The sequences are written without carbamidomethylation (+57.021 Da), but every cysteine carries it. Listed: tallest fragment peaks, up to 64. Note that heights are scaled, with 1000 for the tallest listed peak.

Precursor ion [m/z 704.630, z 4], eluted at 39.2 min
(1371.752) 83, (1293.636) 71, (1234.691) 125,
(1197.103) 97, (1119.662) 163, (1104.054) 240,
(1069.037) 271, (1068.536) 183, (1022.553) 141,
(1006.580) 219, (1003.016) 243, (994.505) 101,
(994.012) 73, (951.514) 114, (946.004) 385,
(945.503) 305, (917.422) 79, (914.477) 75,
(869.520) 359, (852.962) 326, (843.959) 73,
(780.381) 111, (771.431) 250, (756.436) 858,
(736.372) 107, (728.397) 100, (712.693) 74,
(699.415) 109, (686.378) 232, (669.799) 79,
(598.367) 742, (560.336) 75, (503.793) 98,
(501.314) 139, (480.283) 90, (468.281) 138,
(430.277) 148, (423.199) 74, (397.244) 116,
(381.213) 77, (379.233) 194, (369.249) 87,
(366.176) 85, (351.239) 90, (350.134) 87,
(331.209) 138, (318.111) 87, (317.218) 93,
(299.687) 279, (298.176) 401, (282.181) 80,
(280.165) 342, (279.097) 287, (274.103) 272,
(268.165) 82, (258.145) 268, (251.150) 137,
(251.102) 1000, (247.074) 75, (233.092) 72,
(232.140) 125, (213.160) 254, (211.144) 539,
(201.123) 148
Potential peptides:
- VLPLSVAMDGQYGLHDLHIGTPAVVGR: confident, 99%
Monoisotopic mass: 2814.4851 Da
Matched intensity: 75%
Backbone bonds with an ion: 20 of 26
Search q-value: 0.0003
Residues whose order the peaks leave open: V1-L2, P3-L4, S5-V6, G10-Q11, G13-L14, G26-R27
Assignments:
ion	m/z
internal LS	201.123
internal LP	211.144
b2	213.160
y2	232.140
internal MD	247.074
internal LH	251.150
internal SVA	258.145
internal PAV	268.165
internal PLS-H2O	280.165
internal PLS	298.176
y6++	299.687
internal AMD	318.111
y3	331.209
internal LHD	366.176
internal PLSV	397.244
internal GLHD	423.199
y4	430.277
internal PLSVA	468.281
y5	501.314
y10++	503.793
y11++	560.336
y6	598.367
y13++	686.378
y7	699.415
y20+++	712.693
y21+++	736.372
y8	756.436
y15++	771.431
y16-H2O++	843.959
y16++	852.962
y9	869.520
y18++	945.503
y18++ iso1	946.004
y19-H2O++	994.012
y19-NH3++	994.505
y19++	1003.016
y10	1006.580
y20++	1068.536
y20++ iso1	1069.037
y21++	1104.054
y11	1119.662
y23++	1197.103
y12	1234.691
y13	1371.752

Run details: Protein cleavage by trypsin. Measured on Q Exactive (HCD).